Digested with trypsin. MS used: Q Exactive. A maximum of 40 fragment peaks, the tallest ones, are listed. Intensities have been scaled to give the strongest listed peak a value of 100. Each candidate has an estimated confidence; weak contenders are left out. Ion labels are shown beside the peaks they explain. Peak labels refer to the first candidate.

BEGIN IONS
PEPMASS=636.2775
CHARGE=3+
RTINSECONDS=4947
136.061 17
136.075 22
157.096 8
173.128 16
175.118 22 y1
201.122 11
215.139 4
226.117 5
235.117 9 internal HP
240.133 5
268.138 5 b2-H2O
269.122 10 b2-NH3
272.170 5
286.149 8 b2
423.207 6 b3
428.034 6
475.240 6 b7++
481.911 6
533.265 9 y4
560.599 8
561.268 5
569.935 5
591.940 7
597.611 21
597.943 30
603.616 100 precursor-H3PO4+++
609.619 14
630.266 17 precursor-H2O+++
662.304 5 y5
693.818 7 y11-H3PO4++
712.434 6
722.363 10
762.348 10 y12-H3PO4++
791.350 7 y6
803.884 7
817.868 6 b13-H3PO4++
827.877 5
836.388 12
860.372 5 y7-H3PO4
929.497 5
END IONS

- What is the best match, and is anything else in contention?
  ERHPSWRS[+79.9663]EETQER
ID confidence: fairly high, 95%
Runners-up: none

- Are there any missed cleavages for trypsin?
  Missed cleavages: 2; C-terminal to R2 and R7.